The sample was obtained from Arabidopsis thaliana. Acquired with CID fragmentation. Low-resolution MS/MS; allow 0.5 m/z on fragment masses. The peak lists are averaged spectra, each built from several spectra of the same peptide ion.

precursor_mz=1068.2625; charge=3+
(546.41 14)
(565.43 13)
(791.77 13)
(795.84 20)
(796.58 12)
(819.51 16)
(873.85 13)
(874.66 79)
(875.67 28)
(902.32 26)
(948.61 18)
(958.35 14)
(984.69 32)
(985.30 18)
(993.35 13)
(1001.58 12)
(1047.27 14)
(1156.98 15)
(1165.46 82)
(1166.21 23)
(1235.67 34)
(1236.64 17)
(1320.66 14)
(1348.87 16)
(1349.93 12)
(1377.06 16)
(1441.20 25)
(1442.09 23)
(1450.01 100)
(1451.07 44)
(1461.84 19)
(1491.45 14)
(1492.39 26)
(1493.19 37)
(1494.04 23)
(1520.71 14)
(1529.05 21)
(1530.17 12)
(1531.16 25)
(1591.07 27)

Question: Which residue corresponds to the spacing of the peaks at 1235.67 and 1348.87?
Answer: Difference 113.20, in line with leucine or isoleucine (L/I) (residue mass 113.08).

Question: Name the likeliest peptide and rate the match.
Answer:
- [+304.2054]-LC[+57.0215]QIEDGDIIC[+57.0215]FQK[+304.2054]PLVNK[+304.2054] - 99%

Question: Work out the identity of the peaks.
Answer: y2 (565.43), y5 (874.66), y8²⁺ (791.77), y11²⁺ (984.69), y15³⁺ (795.84), b4 (819.51), b5 (948.61), b8 (1235.67), b9 (1348.87), b10 (1461.84), b14²⁺ (1165.46), b18²⁺ (1377.06), y5+i (875.67), b8+i (1236.64), b9+i (1349.93)

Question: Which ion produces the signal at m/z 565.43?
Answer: m/z 565.43 corresponds to y2, i.e. the last 2 residues (NK), charge 1+.

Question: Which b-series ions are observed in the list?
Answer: b4, b5, b8, b9, b10, b14 and b18.